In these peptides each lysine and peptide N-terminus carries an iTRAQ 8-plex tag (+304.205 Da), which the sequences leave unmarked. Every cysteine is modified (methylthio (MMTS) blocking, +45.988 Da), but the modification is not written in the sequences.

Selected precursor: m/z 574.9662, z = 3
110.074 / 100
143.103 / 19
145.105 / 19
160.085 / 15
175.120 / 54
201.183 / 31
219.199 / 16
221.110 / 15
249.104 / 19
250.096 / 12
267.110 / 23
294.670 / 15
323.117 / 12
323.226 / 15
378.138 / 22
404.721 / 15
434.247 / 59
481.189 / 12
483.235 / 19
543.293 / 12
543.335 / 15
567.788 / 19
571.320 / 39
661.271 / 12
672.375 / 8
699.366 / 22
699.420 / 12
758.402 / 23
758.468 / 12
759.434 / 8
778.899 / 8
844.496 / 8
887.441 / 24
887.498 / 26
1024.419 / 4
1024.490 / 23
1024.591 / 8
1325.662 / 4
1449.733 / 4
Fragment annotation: y1 +R = 175.12, y6 = 758.40, y7 +E = 887.44, y8 +H = 1024.49, b1 +E = 434.25, b2 +H = 571.32, b3 +Q = 699.37, b5^2 +HE = 483.24, y9-H2O^2 = 567.79, imm. H = 110.07
Shortlist:
  EHQHEEIQNVR, probability 99%
Mods: only the fixed ones; Calculated mass: 1721.8752 Da; Bonds covered: 6 of 10; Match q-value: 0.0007; Protein match: Atlastin-3 (ATL3, Q6DD88)

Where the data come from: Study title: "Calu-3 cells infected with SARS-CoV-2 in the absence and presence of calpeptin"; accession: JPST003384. Organism: Homo sapiens. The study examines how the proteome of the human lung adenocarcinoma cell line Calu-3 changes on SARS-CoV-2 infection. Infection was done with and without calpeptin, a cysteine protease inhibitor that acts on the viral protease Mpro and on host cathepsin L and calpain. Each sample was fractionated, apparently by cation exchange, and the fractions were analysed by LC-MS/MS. The sample: strain: Calu-3; material: cells. Peptides were produced with trypsin as the protease. Acquisition instrument: TripleTOF 5600.